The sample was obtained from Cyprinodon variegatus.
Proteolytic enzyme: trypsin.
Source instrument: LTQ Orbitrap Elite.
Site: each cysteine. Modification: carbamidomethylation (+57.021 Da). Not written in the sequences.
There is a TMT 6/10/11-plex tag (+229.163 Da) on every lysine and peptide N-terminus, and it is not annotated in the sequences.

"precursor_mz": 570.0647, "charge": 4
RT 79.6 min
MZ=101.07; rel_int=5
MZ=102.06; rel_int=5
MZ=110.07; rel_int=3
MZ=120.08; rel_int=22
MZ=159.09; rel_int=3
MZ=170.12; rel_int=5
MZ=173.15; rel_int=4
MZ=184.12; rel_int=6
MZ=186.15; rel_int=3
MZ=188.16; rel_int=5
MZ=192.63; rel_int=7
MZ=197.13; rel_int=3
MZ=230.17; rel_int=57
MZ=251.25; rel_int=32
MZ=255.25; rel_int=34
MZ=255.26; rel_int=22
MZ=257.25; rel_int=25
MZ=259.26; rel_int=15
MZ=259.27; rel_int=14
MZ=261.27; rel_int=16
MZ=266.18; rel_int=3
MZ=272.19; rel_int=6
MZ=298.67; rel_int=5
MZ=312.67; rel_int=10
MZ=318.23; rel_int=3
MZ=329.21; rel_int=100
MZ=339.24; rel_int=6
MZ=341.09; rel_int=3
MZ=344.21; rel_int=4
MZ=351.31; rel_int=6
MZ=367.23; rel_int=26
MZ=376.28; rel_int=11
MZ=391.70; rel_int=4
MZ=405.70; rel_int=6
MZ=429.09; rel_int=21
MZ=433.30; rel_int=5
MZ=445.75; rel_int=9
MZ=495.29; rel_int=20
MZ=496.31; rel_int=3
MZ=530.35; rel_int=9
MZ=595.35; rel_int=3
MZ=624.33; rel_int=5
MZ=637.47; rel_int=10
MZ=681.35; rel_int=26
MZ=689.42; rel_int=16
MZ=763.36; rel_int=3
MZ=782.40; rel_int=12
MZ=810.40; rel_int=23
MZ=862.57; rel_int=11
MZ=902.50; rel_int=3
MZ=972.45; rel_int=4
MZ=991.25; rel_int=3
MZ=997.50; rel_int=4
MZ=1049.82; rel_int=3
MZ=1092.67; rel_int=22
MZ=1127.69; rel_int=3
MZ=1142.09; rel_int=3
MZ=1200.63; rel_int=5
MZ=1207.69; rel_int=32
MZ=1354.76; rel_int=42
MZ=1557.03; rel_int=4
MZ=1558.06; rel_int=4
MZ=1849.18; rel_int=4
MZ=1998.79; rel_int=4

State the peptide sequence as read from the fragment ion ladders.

The 4+ precursor ion, m/z 570.0647, has neutral mass 2276.230 Da.

y ladder, read from the C-terminal end, beginning with water plus a proton (19.018):
y1 376.28: +357.26 = K(+229.16)
y3 862.57: +486.29 = a gap (could be E + K(+229.16), in either order)
y5 1092.67: +230.10 = a gap (could be E + T, or M + V, in either order)
y6 1207.69: +115.02 = D
y7 1354.76: +147.07 = F
From: last y ion; to: whole peptide (MH+); difference: 922.48 = unidentified residues

Start at 1.007 (a proton) and follow the b series from the N-terminus:
b1 367.23: +366.22 = H with the terminal +229.16
b2 495.29: +128.06 = Q
b3 624.33: +129.04 = E
b4 681.35: +57.02 = G
b5 810.40: +129.05 = E

Joining the ladders at b 810.40 and y 1354.76: 113.08 = L/I

From these steps alone: HQEGELFD[230.10][486.29]K. L = Leu or Ile.

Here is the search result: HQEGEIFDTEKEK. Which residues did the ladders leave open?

Gap 230.10 -> TE (230.090)
Gap 486.29 -> K[+229.1629]E (486.300)
The whole peptide comes to 2276.226 Da, against 2276.230 measured.

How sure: 99%
Annotated peaks: 101.07 -> Q immonium, 102.06 -> E immonium, 110.07 -> H immonium, 120.08 -> F immonium, 184.12 -> b(1)(2+), 230.17 -> intact tag, 312.67 -> b(3)(2+), 339.24 -> a(1), 367.23 -> b(1), 376.28 -> y(1), 405.70 -> b(5)(2+), 495.29 -> b(2), 496.31 -> y(4)(2+), 595.35 -> y(6)-H2O(2+), 624.33 -> b(3), 681.35 -> b(4), 782.40 -> a(5), 810.40 -> b(5), 862.57 -> y(3), 1092.67 -> y(5), 1207.69 -> y(6), 1354.76 -> y(7)